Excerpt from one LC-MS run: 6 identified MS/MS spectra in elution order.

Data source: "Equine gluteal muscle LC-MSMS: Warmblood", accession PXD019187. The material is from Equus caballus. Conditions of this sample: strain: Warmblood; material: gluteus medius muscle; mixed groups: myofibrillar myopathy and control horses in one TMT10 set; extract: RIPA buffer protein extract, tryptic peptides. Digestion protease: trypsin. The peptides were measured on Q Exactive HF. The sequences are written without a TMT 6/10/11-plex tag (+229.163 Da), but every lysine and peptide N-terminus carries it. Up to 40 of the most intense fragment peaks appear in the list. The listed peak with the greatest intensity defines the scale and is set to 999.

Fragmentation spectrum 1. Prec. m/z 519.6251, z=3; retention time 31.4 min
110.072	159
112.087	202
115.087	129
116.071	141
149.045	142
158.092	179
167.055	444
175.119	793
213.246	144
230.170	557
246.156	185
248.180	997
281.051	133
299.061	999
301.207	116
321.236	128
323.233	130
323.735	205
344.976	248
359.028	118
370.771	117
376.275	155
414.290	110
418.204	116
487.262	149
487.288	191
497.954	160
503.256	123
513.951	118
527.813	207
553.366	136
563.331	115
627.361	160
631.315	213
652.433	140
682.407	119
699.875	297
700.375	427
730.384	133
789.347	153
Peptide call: ALREQVQAQER
P(correct): 0.99
Taxon: Equus caballus | Precursor neutral mass: 1555.853 Da | Order not fixed by the main ion series: R3-Q5
Peak labels:
m/z 112.087: Imm-R-NH3
m/z 158.092: y1-NH3
m/z 175.119: y1
m/z 230.170: whole tag
m/z 301.207: b1
m/z 414.290: b2
m/z 503.256: y4
m/z 513.951: precursor-NH3 3+
m/z 527.813: b7 2+
m/z 553.366: b3-NH3
m/z 563.331: b8 2+
m/z 627.361: b9 2+
m/z 631.315: y5
m/z 682.407: b4-NH3
m/z 730.384: y6

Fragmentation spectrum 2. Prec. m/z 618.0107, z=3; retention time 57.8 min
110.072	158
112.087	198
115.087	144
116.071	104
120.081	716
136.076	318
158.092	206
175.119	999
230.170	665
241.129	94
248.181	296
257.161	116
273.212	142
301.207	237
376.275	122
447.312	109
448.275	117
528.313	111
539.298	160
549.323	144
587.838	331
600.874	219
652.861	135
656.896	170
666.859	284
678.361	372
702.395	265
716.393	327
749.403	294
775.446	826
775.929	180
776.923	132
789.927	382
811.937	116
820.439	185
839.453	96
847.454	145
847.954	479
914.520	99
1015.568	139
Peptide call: AFTEAATRPSAVFVR
P(correct): 0.99
Taxon: Equus caballus | Precursor neutral mass: 1851.010 Da | Order not fixed by the main ion series: T7-R8, P9-A11
Peak labels:
m/z 112.087: Imm-R-NH3
m/z 120.081: Imm-F
m/z 158.092: y1-NH3
m/z 175.119: y1
m/z 230.170: whole tag
m/z 257.161: y2-NH3
m/z 273.212: a1
m/z 301.207: b1
m/z 448.275: b2
m/z 539.298: b8 2+
m/z 549.323: b3
m/z 587.838: y11 2+
m/z 666.859: b11 2+
m/z 678.361: b4
m/z 716.393: b12 2+
m/z 749.403: b5
m/z 775.446: y7
m/z 789.927: b13 2+
m/z 820.439: b6
m/z 914.520: y8-NH3
m/z 1015.568: y9-NH3

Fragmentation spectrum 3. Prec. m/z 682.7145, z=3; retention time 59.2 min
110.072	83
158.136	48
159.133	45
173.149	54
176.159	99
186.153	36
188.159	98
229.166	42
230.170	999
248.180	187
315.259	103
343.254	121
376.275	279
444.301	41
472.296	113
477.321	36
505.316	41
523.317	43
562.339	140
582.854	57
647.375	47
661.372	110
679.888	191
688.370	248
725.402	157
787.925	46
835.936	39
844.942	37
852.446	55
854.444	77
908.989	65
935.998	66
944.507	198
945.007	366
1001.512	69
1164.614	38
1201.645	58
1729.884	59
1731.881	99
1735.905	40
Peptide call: LETDKFEYGEK
P(correct): 0.99
Precursor neutral mass: 2045.122 Da | Order not fixed by the main ion series: T3-D4
Peak labels:
m/z 230.170: whole tag
m/z 315.259: a1
m/z 343.254: b1
m/z 376.275: y1
m/z 444.301: a2
m/z 472.296: b2
m/z 505.316: y2
m/z 523.317: b5 2+
m/z 562.339: y3
m/z 661.372: b7 2+
m/z 679.888: y7 2+
m/z 688.370: b4
m/z 725.402: y4
m/z 787.925: y9 2+
m/z 835.936: b10 2+
m/z 852.446: y10 2+
m/z 854.444: y5
m/z 1001.512: y6

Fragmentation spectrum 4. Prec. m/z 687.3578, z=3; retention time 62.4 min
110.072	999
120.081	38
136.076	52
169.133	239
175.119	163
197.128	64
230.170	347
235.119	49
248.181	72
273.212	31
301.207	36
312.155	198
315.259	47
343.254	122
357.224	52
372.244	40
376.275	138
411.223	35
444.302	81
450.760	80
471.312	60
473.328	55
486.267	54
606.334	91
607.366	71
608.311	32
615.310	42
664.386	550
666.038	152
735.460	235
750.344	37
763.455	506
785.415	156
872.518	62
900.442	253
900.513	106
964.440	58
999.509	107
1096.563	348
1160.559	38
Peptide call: LTYGVHPVDVAEEVM[Oxidation]R
P(correct): 0.99
Taxon: Equus caballus | Precursor neutral mass: 2059.052 Da | Order not fixed by the main ion series: P7-V8, A11-M15
Peak labels:
m/z 110.072: Imm-H
m/z 136.076: Imm-Y
m/z 169.133: PV-CO internal
m/z 175.119: y1
m/z 197.128: PV internal
m/z 230.170: whole tag
m/z 235.119: HP internal
m/z 312.155: PVD internal
m/z 315.259: a1
m/z 343.254: b1
m/z 357.224: y3-CH4SO
m/z 411.223: PVDV internal
m/z 444.302: b2
m/z 450.760: b6 2+
m/z 486.267: y4-CH4SO
m/z 606.334: b9 2+
m/z 607.366: b3
m/z 615.310: y5-CH4SO
m/z 664.386: b4
m/z 735.460: a5
m/z 750.344: y6
m/z 763.455: b5
m/z 785.415: y7-CH4SO
m/z 872.518: a6
m/z 900.442: y8-CH4SO
m/z 900.513: b6
m/z 964.440: y8
m/z 999.509: y9-CH4SO
m/z 1096.563: y10-CH4SO
m/z 1160.559: y10

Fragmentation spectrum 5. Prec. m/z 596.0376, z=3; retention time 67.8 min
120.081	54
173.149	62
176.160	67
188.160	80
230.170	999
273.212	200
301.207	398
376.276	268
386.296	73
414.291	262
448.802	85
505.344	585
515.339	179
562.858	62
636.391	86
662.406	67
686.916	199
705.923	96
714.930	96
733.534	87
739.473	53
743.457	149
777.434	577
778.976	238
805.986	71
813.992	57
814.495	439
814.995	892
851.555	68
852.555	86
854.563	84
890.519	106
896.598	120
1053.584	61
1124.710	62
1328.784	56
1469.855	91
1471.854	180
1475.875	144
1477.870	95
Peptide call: ALTFDIYKK
P(correct): 0.99
Taxon: Equus caballus | Precursor neutral mass: 1785.091 Da | Order not fixed by the main ion series: none
Peak labels:
m/z 120.081: Imm-F
m/z 230.170: whole tag
m/z 273.212: a1
m/z 301.207: b1
m/z 376.276: y1
m/z 386.296: a2
m/z 414.291: b2
m/z 448.802: y3 2+
m/z 505.344: y4 2+
m/z 515.339: b3
m/z 562.858: y5 2+
m/z 636.391: y6 2+
m/z 662.406: b4
m/z 686.916: y7 2+
m/z 705.923: b8 2+
m/z 733.534: y2
m/z 743.457: y8 2+
m/z 777.434: b5
m/z 890.519: b6
m/z 896.598: y3
m/z 1053.584: b7
m/z 1124.710: y5

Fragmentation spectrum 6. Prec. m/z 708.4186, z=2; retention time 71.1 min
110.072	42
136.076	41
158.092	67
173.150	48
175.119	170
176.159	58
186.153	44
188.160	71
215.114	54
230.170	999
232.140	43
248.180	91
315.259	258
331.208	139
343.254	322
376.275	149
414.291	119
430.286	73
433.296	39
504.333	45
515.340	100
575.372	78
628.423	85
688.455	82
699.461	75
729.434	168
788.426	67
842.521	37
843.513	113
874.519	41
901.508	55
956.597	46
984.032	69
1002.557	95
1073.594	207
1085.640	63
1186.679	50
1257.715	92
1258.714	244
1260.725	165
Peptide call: IATLASGLEVGR
P(correct): 0.99
Precursor neutral mass: 1414.823 Da | Order not fixed by the main ion series: S6-G7
Peak labels:
m/z 158.092: y1-NH3
m/z 175.119: y1
m/z 215.114: y2-NH3
m/z 230.170: whole tag
m/z 232.140: y2
m/z 315.259: a1
m/z 331.208: y3
m/z 343.254: b1
m/z 414.291: b2
m/z 515.340: b3
m/z 628.423: b4
m/z 699.461: b5
m/z 788.426: y8
m/z 843.513: b7
m/z 901.508: y9
m/z 956.597: b8
m/z 1002.557: y10
m/z 1073.594: y11
m/z 1085.640: b9
Likely also present: ISLADIAQK, 2+, precursor 708.94. Ions: y1 376.275, b2 430.286, y2 504.333, y3 575.372, y4 688.455, b5 729.434, b6 842.521, y6 874.519